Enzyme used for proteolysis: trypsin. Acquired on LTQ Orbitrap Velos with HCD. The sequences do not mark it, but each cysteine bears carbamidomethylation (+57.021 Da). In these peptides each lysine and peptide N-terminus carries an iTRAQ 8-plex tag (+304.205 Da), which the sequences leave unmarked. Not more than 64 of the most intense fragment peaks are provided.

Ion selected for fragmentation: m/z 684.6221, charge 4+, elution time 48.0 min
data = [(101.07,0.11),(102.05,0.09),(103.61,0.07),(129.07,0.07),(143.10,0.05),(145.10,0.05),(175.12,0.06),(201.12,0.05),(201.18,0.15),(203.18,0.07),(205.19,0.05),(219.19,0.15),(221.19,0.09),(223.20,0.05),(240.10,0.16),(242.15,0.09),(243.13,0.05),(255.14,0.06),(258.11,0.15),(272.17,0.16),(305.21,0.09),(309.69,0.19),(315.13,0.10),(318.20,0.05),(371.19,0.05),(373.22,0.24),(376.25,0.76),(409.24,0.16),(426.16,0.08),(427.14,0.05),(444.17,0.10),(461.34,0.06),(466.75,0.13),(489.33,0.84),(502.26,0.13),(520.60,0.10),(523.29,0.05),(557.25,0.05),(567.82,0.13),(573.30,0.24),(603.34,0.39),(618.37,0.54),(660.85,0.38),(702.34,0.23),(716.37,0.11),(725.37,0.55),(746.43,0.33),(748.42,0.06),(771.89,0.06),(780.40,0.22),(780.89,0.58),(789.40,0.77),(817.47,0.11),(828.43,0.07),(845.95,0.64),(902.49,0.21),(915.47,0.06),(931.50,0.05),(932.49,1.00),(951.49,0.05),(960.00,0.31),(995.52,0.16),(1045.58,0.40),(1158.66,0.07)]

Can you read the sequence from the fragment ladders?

Since the precursor at m/z 684.6221 has charge 4+, its neutral mass is 2734.459 Da.

y ladder as read from the C-terminus, with water plus a proton (19.018) as the base:
y1 175.12: +156.10 = R
y2 272.17: +97.05 = P
y3 373.22: +101.05 = T
y4 502.26: +129.04 = E
y5 573.30: +71.04 = A
y6 702.34: +129.04 = E
Subtract the last y ion from the whole peptide (MH+): 2033.13 = an unresolved gap

b series from the N-terminal end, starting value H+ (1.007):
b1 376.25: +375.24 = A with the terminal +304.21
b2 489.33: +113.08 = L/I
b3 618.37: +129.04 = E
b4 746.43: +128.06 = Q
b5 817.47: +71.04 = A
b6 932.49: +115.02 = D
b7 1045.58: +113.09 = L/I
b8 1158.66: +113.08 = L/I

Across the two ladders, b 1158.66 to the complement of y 702.34: 875.47 = an unresolved gap

Combined: ALEQADLL(875.47 Da)EAETPR. These steps give only the mass of each gap. Leu and Ile weigh the same, so both are written L.

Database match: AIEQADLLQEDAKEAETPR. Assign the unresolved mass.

QEDAK(itraq8) weighs 875.466, for the gap of 875.47.
Total: 2734.460 Da calculated, 2734.459 Da from the precursor.

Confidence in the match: confident, 99%
Labelled peaks:
| m/z | ion |
|---|---|
| 101.07 | imm Q |
| 102.05 | imm E |
| 175.12 | y1 |
| 240.10 | int EQ-18 |
| 242.15 | int LQ |
| 243.13 | int IE |
| 255.14 | y2-17 |
| 258.11 | int EQ |
| 272.17 | y2 |
| 305.21 | tag ion |
| 315.13 | int QAD |
| 371.19 | int IEQ |
| 373.22 | y3 |
| 376.25 | b1 |
| 444.17 | int EQAD |
| 461.34 | a2 |
| 489.33 | b2 |
| 502.26 | y4 |
| 567.82 | y7^2 |
| 573.30 | y5 |
| 603.34 | y8^2 |
| 618.37 | b3 |
| 660.85 | y9^2 |
| 702.34 | y6 |
| 716.37 | y10-18^2 |
| 725.37 | y10^2 |
| 746.43 | b4 |
| 748.42 | int EDAK |
| 780.40 | y11-18^2 |
| 780.89 | y11-17^2 |
| 789.40 | y11^2 |
| 817.47 | b5 |
| 845.95 | y12^2 |
| 902.49 | y13^2 |
| 915.47 | b6-17 |
| 932.49 | b6 |
| 951.49 | y14-17^2 |
| 960.00 | y14^2 |
| 995.52 | y15^2 |
| 1045.58 | b7 |
| 1158.66 | b8 |